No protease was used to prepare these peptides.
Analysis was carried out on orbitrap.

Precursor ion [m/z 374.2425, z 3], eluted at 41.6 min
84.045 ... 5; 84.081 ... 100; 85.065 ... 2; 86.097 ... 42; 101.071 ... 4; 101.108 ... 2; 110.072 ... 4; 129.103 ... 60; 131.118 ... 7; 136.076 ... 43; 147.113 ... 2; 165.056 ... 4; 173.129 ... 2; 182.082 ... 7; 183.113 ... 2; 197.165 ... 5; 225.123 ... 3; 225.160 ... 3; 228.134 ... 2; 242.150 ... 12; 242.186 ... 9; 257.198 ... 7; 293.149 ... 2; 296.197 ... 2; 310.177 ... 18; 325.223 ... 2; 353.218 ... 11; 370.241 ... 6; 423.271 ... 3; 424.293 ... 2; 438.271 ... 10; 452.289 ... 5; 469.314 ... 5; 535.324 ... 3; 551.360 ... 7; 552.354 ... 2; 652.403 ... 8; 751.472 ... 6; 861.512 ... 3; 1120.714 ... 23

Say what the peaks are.
182.082 -> y1; 310.177 -> y2; 438.271 -> y3; 551.360 -> y4; 652.403 -> y5; 751.472 -> y6; 242.186 -> b2; 370.241 -> b3; 469.314 -> b4; 293.149 -> y2-NH3; 225.160 -> b2-NH3; 353.218 -> b3-NH3; 452.289 -> b4-NH3; 552.354 -> b5-H2O; 101.108 -> a1; 1120.714 -> precursor; 228.134 -> internal QV; 242.150 -> internal LQ; 257.198 -> internal KK; 84.045 -> imm. Q-NH3; 84.081 -> imm. K-NH3; 86.097 -> imm. L/I; 101.071 -> imm. Q; 136.076 -> imm. Y

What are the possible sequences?
1) KLQVTLKKY, probability 0.99

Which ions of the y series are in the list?
y1, y2, y3, y4, y5 and y6.